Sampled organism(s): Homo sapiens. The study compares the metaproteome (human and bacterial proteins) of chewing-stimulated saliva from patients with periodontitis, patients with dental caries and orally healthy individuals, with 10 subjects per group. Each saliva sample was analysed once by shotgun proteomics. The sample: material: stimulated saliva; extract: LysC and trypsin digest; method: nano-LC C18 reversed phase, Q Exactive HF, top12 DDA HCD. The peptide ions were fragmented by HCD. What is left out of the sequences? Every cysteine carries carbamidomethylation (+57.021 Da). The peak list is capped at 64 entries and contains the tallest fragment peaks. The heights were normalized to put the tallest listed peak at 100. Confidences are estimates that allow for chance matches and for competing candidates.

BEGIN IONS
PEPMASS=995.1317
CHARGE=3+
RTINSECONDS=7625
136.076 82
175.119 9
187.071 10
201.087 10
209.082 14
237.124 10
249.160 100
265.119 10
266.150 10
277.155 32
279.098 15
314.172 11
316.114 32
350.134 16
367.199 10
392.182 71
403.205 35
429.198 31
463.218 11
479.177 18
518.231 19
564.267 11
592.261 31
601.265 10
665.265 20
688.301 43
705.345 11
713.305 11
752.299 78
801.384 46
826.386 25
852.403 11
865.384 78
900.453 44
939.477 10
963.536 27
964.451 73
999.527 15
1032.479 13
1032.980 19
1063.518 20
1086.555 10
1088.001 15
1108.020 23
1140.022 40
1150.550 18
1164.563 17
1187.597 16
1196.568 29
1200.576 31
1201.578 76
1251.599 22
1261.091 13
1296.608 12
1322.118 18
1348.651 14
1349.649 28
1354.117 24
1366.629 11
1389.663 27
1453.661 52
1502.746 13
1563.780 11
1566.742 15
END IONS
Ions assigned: 175.119 -> y1 +R, 403.205 -> y3 +NN, 518.231 -> y4 +D, 665.265 -> y5 +M[Oxidation], 752.299 -> y6 +S, 865.384 -> y7 +L, 964.451 -> y8 +V, 1063.518 -> y9 +V, 1150.550 -> y10 +S, 1251.599 -> y11 +T, 1366.629 -> y12 +D, 1453.661 -> y13 +S, 1566.742 -> y14 +I, 852.403 -> y15 2+ +H, 1032.479 -> y18 2+ +MQT, 1140.022 -> y20 2+ +SQ, 1196.568 -> y21 2+ +L, 1261.091 -> y22 2+ +E, 1296.608 -> y23 2+ +A, 1354.117 -> y24 2+ +D, 277.155 -> b2 +LY, 392.182 -> b3 +D, 463.218 -> b4 +A, 592.261 -> b5 +E, 705.345 -> b6 +L, 601.265 -> y5-CH4SO, 688.301 -> y6-CH4SO, 801.384 -> y7-CH4SO, 900.453 -> y8-CH4SO, 999.527 -> y9-CH4SO, 1086.555 -> y10-CH4SO, 1187.597 -> y11-CH4SO, 1389.663 -> y13-CH4SO, 1502.746 -> y14-CH4SO, 1088.001 -> y19-NH3 2+, 1108.020 -> y20-CH4SO 2+, 1164.563 -> y21-CH4SO 2+, 1322.118 -> y24-CH4SO 2+, 249.160 -> a2, 564.267 -> a5, 187.071 -> int(DA), 201.087 -> int(AE), 279.098 -> int(YD), 314.172 -> int(AEL), 316.114 -> int(DAE), 350.134 -> int(YDA), 429.198 -> int(DAEL), 479.177 -> int(YDAE), 136.076 -> immonium Y, 1032.980 -> y18 2+ iso1
Proposed sequence: LYDAELSQMQTHISDTSVVLSM[Oxidation]DNNR
Conf.: firm
Other possibilities: -
PTMs: oxidation on M22 | Molecular formula: C123H199N35O47S2 | Monoisotopic mass: 2982.3699 Da | Error: +1.1 ppm | Share of listed intensity explained: 83% | Bond coverage: 20 of 25